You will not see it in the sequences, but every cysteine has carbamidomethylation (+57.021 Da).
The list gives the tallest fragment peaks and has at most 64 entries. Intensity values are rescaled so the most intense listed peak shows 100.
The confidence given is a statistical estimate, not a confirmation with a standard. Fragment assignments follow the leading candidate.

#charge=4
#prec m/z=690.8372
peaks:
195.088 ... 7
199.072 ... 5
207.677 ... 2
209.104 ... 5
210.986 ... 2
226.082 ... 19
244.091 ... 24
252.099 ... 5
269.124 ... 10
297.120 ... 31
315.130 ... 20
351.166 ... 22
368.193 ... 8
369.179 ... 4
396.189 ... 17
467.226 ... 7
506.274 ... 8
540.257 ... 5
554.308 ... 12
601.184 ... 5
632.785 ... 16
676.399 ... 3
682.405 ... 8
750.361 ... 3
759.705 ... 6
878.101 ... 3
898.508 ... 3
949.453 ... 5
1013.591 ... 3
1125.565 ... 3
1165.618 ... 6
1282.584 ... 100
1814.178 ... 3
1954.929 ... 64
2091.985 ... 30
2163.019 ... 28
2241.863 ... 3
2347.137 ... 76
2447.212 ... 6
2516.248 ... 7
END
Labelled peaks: y4+ at 506.27, y9+ at 1165.62, y16++ at 949.45, y17+ +G at 1954.93, y18+ +H at 2091.99, y19+ +A at 2163.02, y21+ +AI at 2347.14, b2+ +EN at 244.09, b3+ +A at 315.13, y6-H2O+ at 750.36, b2-H2O+ at 226.08, b3-H2O+ at 297.12, b4-H2O+ at 396.19, b5-H2O+ at 467.23, HG internal at 195.09, AH internal at 209.10
Peptide call: ENAVAIAHGCTGKGNDQIRFDVTMR, probability 0.90
Mods: only the fixed ones | Precursor mass error: -1.3 ppm | Explained intensity: 59% | Bonds covered: 9 of 24 | Protein match: Argininosuccinate synthase (argG, A0A060HL48) | Protein positions: 116-140 | Neutral mass: 2759.320 Da

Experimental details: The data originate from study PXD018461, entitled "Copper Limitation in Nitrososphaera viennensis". organism=Nitrososphaera viennensis EN76. The study examines how the soil ammonia-oxidizing archaeon Nitrososphaera viennensis responds to copper limitation induced by the chelator TETA. Transcriptomics compared copper-limited and copper-replete cultures. Proteomics covered only two copper-limited cultures harvested on day 13, with no control proteomes. Conditions of this sample: strain: EN76; material: cells; treatment: copper limitation (TETA chelator); time: 13 days; extract: TRIzol protein extract. Cleavage enzyme: trypsin. Spectra were acquired on Q Exactive Plus. Where isotope peaks gave a fragment's charge, it was converted to its singly charged m/z.